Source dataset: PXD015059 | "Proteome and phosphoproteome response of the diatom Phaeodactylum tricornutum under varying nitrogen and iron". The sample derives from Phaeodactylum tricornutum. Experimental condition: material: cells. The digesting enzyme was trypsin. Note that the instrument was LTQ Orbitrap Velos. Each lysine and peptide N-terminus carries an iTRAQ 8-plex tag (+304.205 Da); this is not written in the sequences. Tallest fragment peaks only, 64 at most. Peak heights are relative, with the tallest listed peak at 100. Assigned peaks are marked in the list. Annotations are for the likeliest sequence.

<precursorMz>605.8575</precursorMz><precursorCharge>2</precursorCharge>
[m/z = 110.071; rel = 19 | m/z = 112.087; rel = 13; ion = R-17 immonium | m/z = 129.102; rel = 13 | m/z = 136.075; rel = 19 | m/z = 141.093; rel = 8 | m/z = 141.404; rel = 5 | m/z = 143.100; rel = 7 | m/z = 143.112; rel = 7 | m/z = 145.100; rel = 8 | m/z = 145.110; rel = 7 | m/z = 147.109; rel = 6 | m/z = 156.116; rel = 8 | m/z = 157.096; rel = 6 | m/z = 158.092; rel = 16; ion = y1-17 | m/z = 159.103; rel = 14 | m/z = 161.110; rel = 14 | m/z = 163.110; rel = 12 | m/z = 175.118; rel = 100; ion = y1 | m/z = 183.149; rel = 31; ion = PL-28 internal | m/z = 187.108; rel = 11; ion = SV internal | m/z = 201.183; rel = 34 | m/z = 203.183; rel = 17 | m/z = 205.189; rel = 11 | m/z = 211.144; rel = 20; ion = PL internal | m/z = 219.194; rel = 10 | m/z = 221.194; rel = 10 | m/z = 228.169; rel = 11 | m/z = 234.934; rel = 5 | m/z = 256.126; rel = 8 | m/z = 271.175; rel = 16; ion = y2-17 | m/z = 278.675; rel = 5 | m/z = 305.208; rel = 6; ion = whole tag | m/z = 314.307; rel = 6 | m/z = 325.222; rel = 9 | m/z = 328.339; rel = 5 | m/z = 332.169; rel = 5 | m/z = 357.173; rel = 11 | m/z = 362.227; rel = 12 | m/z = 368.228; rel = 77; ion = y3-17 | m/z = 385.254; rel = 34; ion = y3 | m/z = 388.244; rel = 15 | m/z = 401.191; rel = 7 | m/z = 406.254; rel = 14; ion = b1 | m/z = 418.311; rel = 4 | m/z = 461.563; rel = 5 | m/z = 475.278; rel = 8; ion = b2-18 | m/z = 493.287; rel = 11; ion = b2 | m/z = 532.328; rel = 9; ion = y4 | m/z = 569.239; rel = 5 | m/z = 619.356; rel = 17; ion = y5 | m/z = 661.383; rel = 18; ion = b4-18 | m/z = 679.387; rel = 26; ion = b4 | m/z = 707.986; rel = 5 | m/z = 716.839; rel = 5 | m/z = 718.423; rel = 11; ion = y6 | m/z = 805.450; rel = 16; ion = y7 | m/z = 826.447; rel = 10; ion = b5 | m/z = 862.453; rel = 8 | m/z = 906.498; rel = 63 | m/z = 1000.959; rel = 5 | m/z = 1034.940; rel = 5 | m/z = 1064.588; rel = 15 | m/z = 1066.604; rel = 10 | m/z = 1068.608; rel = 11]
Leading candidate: TSVSFPLR (near certain, 99%)
PTMs: only the fixed ones
Chemical formula: C48[13C]7H91N14[15N]O15
Matched intensity: 49%
Bonds covered: 6 of 7
Protein: Uncharacterized protein (PHATRDRAFT_49838, B7GC08)
Position in protein: 511-518
Taxon: Phaeodactylum tricornutum